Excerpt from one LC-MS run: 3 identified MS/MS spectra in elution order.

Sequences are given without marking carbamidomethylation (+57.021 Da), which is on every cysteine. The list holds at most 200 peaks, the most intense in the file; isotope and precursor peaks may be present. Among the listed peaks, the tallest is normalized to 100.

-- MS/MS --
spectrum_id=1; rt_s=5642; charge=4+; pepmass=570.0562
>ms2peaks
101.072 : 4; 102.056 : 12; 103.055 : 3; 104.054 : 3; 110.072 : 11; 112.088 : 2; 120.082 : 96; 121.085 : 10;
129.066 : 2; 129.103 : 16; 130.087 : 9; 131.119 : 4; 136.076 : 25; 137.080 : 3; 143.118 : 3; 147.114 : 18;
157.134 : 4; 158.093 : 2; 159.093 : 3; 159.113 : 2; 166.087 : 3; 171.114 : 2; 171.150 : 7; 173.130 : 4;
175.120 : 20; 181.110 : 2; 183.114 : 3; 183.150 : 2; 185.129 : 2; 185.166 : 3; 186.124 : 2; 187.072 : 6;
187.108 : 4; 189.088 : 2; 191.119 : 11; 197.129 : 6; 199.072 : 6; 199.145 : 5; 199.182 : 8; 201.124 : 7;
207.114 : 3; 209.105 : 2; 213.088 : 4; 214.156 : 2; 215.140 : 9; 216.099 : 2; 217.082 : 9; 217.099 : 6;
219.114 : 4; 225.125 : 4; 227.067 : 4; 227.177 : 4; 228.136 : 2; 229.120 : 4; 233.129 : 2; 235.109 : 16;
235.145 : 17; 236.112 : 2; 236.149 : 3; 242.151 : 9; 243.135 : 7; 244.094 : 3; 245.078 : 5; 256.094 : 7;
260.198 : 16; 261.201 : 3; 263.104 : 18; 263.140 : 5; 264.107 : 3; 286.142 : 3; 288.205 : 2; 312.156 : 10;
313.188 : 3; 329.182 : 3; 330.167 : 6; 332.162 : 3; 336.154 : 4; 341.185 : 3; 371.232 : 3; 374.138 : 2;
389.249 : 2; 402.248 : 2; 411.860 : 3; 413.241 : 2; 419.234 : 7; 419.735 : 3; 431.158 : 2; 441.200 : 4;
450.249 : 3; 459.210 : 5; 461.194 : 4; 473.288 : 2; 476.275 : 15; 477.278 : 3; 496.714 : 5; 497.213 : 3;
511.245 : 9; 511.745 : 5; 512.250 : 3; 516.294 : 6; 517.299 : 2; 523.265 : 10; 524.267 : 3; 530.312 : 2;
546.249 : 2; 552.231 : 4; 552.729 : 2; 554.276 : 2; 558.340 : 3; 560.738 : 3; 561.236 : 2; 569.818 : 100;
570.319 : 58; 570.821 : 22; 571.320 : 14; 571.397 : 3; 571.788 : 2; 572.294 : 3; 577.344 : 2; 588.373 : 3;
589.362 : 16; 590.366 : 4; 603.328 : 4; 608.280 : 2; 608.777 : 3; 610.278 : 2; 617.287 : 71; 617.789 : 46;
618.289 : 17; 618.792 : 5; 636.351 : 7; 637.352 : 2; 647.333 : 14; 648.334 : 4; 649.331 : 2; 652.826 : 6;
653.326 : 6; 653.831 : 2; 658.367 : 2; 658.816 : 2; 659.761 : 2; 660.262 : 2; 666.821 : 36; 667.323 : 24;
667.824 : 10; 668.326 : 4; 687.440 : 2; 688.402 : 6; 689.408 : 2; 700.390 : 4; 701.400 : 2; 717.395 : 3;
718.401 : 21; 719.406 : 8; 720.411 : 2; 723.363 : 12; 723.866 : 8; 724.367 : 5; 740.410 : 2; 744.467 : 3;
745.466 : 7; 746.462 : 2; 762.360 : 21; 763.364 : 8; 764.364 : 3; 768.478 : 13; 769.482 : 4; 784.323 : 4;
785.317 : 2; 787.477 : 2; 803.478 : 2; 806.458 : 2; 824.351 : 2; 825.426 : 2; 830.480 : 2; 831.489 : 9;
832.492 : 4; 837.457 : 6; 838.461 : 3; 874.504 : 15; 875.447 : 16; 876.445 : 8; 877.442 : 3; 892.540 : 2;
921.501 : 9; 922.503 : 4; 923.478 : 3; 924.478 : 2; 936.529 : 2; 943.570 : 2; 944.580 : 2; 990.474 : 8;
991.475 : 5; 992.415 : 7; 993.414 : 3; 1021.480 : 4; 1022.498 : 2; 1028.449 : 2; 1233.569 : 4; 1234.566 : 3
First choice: IQAHGDRENPDVLIEISEIK with an M+1 precursor, almost certain, 99%
Fragment matches: 101.072 (immonium Q), 102.056 (immonium E), 110.072 (immonium H), 112.088 (immonium R-NH3), 129.103 (y1-H2O), 130.087 (y1-NH3), 147.114 (y1), 214.156 (a2), 225.125 (b2-NH3), 242.151 (b2), 260.198 (y2), 261.201 (y2 isotope), 312.156 (internal PDV), 313.188 (b3), 330.167 (internal EIS), 371.232 (y3-H2O), 411.860 (b11^3+), 450.249 (b4), 459.210 (internal EISE), 476.275 (y4), 477.278 (y4 isotope), 511.245 (b9^2+), 511.745 (b9^2+ isotope), 512.250 (b9^2+ 2nd isotope), 589.362 (y5), 590.366 (y5 isotope), 608.280 (b11-H2O^2+), 608.777 (b11-NH3^2+), 617.287 (b11^2+), 617.789 (b11^2+ isotope), 618.289 (b11^2+ 2nd isotope), 618.792 (b11^2+ 3rd isotope), 666.821 (b12^2+), 667.323 (b12^2+ isotope), 667.824 (b12^2+ 2nd isotope), 668.326 (b12^2+ 3rd isotope), 700.390 (y6-H2O), 718.401 (y6), 719.406 (y6 isotope), 720.411 (y6 2nd isotope), 723.363 (b13^2+), 723.866 (b13^2+ isotope), 724.367 (b13^2+ 2nd isotope), 831.489 (y7), 832.492 (y7 isotope), 1021.480 (b9), 1233.569 (b11), 1234.566 (b11 isotope)

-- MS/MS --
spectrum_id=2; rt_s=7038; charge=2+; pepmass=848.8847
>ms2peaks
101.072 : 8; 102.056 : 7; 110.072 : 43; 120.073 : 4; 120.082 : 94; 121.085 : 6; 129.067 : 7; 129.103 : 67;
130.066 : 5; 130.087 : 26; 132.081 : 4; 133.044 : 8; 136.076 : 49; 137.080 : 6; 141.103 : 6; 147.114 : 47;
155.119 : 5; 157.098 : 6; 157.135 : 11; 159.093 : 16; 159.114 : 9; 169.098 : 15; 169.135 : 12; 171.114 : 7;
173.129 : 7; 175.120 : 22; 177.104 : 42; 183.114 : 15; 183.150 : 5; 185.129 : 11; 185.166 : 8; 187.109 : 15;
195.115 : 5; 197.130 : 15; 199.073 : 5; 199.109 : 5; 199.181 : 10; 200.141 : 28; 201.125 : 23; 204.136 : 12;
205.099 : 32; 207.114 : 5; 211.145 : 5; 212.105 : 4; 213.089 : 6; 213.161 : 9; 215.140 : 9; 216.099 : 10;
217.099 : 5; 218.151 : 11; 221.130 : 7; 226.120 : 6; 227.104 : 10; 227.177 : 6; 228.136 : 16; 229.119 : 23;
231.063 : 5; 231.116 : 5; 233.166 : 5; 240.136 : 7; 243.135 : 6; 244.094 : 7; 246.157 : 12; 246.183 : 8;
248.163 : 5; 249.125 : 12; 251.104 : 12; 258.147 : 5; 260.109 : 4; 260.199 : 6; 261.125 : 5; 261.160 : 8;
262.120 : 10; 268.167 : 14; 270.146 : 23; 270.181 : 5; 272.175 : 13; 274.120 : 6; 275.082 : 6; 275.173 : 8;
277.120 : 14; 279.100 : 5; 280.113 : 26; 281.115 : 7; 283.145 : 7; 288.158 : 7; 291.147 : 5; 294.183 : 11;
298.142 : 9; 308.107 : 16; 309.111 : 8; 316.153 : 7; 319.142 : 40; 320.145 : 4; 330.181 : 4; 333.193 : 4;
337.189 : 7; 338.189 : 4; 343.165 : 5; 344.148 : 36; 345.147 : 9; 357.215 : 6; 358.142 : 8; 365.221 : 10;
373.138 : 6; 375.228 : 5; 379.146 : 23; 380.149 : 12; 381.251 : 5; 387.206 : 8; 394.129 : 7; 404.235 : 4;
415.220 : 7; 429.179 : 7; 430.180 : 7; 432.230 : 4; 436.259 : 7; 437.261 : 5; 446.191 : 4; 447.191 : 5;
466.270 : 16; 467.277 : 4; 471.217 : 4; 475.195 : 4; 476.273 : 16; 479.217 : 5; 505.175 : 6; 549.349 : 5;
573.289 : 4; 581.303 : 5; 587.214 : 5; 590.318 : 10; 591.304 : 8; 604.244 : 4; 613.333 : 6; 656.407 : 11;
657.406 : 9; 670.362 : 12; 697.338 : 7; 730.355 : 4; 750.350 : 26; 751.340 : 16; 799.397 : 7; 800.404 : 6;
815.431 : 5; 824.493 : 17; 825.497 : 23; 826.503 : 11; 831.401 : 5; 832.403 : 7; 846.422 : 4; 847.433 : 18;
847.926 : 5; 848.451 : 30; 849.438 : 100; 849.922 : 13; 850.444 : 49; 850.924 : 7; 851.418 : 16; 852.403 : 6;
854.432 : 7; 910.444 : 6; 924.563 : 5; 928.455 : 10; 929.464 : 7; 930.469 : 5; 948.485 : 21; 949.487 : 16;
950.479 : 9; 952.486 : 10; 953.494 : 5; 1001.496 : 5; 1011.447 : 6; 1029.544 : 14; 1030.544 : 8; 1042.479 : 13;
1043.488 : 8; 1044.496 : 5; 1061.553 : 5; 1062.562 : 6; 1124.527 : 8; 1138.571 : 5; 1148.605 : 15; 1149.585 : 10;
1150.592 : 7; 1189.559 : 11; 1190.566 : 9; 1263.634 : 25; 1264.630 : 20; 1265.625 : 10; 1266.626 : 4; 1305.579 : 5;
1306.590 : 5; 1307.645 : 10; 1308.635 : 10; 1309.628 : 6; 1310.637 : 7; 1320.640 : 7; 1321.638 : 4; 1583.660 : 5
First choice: IDDYFNEEGFTFAK with an M+1 precursor, almost certain, 99%
Fragment matches: 102.056 (immonium E), 120.082 (immonium F), 121.085 (immonium F isotope), 129.103 (y1-H2O), 130.087 (y1-NH3), 136.076 (immonium Y), 137.080 (immonium Y isotope), 147.114 (y1), 200.141 (y2-H2O), 201.125 (a2), 218.151 (y2), 229.119 (b2), 316.153 (a3), 344.148 (b3), 365.221 (y3), 373.138 (internal NEE), 394.129 (internal DDY), 466.270 (y4), 467.277 (y4 isotope), 613.333 (y5), 670.362 (y6), 799.397 (y7), 800.404 (y7 isotope), 910.444 (y8-H2O), 928.455 (y8), 929.464 (y8 isotope), 930.469 (y8 2nd isotope), 1042.479 (y9), 1043.488 (y9 isotope), 1044.496 (y9 2nd isotope), 1189.559 (y10), 1190.566 (y10 isotope)

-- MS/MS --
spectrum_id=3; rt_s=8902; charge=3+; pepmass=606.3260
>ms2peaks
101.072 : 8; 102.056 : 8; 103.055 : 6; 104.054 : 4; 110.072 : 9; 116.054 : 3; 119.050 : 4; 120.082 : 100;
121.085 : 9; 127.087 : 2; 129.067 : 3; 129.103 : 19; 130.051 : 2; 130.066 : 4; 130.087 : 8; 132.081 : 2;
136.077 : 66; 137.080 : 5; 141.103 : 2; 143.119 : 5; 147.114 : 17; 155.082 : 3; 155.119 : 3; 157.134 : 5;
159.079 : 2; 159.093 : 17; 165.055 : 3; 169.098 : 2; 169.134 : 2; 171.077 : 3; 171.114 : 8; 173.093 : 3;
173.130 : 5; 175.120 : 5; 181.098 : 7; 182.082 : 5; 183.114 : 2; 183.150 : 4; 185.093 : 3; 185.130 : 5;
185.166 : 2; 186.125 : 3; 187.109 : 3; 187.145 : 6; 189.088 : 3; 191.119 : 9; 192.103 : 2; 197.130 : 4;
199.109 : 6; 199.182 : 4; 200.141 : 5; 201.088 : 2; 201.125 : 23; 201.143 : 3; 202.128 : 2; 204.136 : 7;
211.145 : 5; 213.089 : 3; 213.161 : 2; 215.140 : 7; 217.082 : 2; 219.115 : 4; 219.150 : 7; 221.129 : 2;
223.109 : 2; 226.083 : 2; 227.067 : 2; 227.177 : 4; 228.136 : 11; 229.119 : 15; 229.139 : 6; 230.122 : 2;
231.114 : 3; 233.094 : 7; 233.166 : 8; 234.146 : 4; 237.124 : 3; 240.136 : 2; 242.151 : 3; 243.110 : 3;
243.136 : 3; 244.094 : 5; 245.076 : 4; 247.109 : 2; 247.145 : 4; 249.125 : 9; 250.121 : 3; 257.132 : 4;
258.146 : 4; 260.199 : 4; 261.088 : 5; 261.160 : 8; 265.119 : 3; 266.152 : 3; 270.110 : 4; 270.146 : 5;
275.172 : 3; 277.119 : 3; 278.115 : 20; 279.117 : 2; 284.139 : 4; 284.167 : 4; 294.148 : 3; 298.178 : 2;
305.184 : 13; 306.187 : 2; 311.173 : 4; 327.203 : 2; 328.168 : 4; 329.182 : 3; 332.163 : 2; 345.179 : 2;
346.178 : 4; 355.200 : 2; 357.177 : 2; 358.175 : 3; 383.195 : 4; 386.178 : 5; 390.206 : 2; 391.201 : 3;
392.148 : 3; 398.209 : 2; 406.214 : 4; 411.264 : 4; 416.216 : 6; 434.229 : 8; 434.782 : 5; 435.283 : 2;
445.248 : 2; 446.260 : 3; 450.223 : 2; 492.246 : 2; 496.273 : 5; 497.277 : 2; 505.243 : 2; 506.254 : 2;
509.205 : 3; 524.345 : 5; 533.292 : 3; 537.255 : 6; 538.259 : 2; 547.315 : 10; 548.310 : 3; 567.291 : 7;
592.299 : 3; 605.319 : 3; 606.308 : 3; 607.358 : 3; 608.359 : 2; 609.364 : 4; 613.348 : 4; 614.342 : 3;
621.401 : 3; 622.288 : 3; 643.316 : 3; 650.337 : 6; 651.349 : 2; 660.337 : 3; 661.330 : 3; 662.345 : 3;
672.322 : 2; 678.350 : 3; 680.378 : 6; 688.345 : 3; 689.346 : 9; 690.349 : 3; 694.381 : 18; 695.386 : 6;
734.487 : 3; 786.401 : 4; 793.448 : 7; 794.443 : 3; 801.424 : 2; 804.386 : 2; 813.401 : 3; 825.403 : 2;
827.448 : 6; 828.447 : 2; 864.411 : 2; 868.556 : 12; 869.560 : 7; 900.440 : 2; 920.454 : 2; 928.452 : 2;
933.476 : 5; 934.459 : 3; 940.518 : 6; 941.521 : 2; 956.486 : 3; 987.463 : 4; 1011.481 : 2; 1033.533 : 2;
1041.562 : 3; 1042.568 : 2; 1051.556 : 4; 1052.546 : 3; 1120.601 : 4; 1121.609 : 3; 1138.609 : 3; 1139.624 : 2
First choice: YNITSVPTFVFLETGK with an M+1 precursor, almost certain, 99%
Fragment matches: 102.056 (immonium E), 120.082 (immonium F), 121.085 (immonium F isotope), 129.103 (y1-H2O), 130.087 (y1-NH3), 136.077 (immonium Y), 137.080 (immonium Y isotope), 147.114 (y1), 186.125 (y2-H2O), 187.109 (y2-NH3), 204.136 (y2), 250.121 (a2), 261.088 (b2-NH3), 278.115 (b2), 279.117 (b2 isotope), 298.178 (internal VPT), 305.184 (y3), 306.187 (y3 isotope), 311.173 (internal NIT-H2O), 328.168 (internal PTF-H2O), 329.182 (internal NIT), 346.178 (internal PTF), 390.206 (internal FLE), 391.201 (b3), 416.216 (y4-H2O), 434.229 (y4), 445.248 (internal VPTF), 492.246 (b4), 547.315 (y5), 660.337 (b6-H2O), 661.330 (b6-NH3), 678.350 (b6), 694.381 (y6), 695.386 (y6 isotope), 793.448 (y7), 940.518 (y8), 941.521 (y8 isotope), 1041.562 (y9), 1042.568 (y9 isotope), 1120.601 (y10-H2O), 1121.609 (y10-H2O isotope)

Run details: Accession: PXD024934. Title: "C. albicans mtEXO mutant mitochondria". Sample from Candida albicans. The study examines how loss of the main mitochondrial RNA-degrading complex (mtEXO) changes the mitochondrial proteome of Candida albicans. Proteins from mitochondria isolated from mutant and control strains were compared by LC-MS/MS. Peptides were generated by digestion with trypsin. MS instrument: LTQ Orbitrap Elite | fragmentation: HCD.